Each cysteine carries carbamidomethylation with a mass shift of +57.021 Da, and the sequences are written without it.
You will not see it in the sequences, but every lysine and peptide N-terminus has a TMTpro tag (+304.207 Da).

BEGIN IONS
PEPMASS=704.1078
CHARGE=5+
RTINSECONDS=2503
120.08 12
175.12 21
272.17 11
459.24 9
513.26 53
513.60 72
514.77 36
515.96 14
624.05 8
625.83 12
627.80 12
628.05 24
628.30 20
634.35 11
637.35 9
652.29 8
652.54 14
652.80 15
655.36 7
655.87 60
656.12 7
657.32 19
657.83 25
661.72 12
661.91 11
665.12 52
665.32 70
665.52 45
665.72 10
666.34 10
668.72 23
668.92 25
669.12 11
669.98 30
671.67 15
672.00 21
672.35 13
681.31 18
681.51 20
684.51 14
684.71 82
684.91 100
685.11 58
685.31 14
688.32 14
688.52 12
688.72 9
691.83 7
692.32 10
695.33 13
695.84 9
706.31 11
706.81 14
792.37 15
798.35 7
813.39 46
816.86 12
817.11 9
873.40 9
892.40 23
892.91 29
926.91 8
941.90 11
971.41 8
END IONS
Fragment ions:
175.12  y1
459.24  y3
813.39  y6
706.31  y10++
514.77  b6++
657.32  y10-H3PO4++
892.40  y14-H3PO4++
684.51  prec-H3PO4^5
120.08  F immonium
657.83  y10-H3PO4++ iso1
706.81  y10++ iso1
892.91  y14-H3PO4++ iso1
Sequence: RPPEEDFRHS(ph)PEEDFRQS(ph)PQEHFR, high
PTMs: phosphorylation on S10 and phosphorylation on S18; Chemical formula: C140[13C]7H217N43[15N]2O52P2; Mass error: -9.8 ppm; Explained intensity: 18%; Bonds covered: 5 of 23; Protein: RNA-binding protein 12B (RBM12B, Q8IXT5); Location: 701-724

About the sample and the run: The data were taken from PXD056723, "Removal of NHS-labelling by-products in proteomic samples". Species listed for the study: Homo sapiens and Bos taurus. The sample: strain: Expi293; material: cell line tryptic peptides; treatment: pooled quench conditions; extract: phosphopeptide enriched (Zr IMAC); pooled channels: Tris, hydroxylamine, methylamine quench. The sample was digested using trypsin. The instrument in this experiment was Orbitrap Ascend; ions were fragmented by HCD.